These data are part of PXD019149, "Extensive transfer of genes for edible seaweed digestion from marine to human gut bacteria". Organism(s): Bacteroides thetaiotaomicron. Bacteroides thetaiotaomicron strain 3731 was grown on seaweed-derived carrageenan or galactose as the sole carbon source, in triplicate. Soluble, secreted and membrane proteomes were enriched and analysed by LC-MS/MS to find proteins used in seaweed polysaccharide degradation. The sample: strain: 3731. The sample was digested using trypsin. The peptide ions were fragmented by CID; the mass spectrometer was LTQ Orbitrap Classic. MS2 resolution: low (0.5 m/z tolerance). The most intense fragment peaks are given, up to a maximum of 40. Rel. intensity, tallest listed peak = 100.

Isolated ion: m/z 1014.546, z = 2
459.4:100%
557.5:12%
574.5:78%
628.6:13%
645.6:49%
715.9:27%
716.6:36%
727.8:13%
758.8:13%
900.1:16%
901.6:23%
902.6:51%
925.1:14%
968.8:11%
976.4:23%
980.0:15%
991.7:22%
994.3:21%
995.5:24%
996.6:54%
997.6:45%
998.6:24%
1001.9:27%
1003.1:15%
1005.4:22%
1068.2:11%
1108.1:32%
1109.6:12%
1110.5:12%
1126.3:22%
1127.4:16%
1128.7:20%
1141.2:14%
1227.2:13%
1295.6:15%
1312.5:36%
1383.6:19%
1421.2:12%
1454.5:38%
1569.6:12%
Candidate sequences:
1. ALTLADLSDLLWAAN(+0.98)GINR (probable)
PTMs: deamidation on N15 | Share of listed intensity explained: 43% | Bonds covered: 6 of 18 | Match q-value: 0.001
Identified fragments: y4 (459.4), y5 (574.5), y8 (902.6), y6 (645.6), y7 (716.6), b12 (1312.5), b10-H2O (995.5), precursor-H2O++ (1005.4), y10 (1128.7), b13 (1383.6), b15 (1569.6)